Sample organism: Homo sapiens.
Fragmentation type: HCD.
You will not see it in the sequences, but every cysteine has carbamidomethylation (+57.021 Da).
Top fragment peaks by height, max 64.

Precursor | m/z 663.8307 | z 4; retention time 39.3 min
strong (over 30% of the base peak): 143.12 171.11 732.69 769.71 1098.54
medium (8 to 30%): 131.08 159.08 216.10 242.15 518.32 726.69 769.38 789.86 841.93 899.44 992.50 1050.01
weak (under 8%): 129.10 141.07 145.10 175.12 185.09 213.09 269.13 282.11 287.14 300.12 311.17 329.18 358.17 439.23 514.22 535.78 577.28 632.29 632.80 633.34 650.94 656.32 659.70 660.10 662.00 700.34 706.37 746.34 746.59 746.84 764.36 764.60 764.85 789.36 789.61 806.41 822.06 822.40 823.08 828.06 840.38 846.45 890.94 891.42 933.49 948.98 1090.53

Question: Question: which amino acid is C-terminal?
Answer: Residue: tryptophan (W).

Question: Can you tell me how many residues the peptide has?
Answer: Length: 23 residues.

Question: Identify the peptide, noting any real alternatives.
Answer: AVASQPDSVDAAERAEKFRQKYW (0.90)

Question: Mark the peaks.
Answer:
  143.12 a2
  171.11 b2
  242.15 b3
  311.17 b4-H2O
  329.18 b4
  439.23 b5-H2O
  662.00 y16 3+
  700.34 y17 3+
  706.37 y10 2+
  732.69 y18 3+
  806.41 y12 2+
  828.06 y21 3+
  841.93 y13 2+
  890.94 y14-NH3 2+
  899.44 y14 2+
  948.98 y15 2+
  992.50 y16 2+
  1050.01 y17 2+
  1098.54 y18 2+

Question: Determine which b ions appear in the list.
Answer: b2, b3 and b4.